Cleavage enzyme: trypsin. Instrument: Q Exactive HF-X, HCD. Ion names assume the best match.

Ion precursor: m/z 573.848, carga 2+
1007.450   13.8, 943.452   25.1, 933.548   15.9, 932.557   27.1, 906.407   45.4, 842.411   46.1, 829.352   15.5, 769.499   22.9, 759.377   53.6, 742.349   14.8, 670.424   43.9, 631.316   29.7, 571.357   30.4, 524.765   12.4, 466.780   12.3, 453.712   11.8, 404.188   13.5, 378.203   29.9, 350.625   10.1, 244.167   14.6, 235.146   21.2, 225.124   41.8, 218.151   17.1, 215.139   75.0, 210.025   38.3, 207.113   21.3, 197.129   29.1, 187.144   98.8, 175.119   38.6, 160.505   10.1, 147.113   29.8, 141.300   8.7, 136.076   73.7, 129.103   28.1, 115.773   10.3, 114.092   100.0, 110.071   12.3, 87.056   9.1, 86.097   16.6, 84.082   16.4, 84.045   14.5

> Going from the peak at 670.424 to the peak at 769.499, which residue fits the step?
The gap amounts to 99.075; the matching residue is valine (V) at residue mass 99.068.

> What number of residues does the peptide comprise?
10 amino acid residues.

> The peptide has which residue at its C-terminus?
Lysine, symbol K.

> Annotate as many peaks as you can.
84.045 Imm-Q-NH3, 84.082 Imm-K-NH3, 86.097 Imm-L/I, 129.103 y1-H2O, 136.076 Imm-Y, 147.113 y1, 187.144 a2, 197.129 b2-H2O, 215.139 b2, 244.167 y2, 378.203 b3, 466.780 y8++, 571.357 y5, 670.424 y6, 769.499 y7, 932.557 y8

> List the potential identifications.
TLYVVAQKPK
Est. probability: 0.99
Runners-up: none found

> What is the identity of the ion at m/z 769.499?
Identity of m/z 769.499: y7 - the last 7 residues (VVAQKPK), charge 1+.